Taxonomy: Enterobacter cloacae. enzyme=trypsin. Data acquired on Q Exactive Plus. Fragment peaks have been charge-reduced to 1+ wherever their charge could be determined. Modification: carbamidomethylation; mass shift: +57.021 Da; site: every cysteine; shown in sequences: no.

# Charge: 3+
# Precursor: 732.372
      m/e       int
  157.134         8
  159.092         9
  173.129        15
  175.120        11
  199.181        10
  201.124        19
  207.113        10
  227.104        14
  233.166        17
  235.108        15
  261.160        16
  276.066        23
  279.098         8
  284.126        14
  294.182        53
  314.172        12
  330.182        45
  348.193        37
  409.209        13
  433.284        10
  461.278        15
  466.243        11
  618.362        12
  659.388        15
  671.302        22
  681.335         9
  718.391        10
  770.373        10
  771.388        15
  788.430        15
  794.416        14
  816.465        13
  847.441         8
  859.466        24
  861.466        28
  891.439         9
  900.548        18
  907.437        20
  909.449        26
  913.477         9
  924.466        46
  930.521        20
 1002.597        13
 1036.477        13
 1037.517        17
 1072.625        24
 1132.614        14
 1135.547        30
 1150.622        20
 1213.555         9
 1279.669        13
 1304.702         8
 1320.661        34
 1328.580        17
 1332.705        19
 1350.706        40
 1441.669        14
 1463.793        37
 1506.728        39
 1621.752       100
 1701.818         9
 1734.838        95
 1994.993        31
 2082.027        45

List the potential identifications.
ISFLIDADGKVEHVFDDFK
Est. probability: 0.99

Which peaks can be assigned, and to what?
173.129 [a2]; 201.124 [b2]; 207.113 [SF-CO internal]; 233.166 [FL-CO internal]; 235.108 [SF internal]; 261.160 [FL internal]; 294.182 [y2]; 330.182 [b3-H2O]; 348.193 [b3]; 409.209 [y3]; 433.284 [a4]; 461.278 [b4]; 671.302 [y5]; 770.373 [y6]; 907.437 [y7]; 924.466 [y16++]; 1036.477 [y8]; 1135.547 [y9]; 1320.661 [y11]; 1506.728 [y13]; 1621.752 [y14]; 1734.838 [y15]; 1994.993 [y17]; 2082.027 [y18]

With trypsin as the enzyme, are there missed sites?
1, after K10.

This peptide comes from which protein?
thioredoxin-dependent peroxiredoxin (WP5S18C02_35260, A0A6S5K0R9), residues 122 to 140 (other genes whose proteins hold it: 3).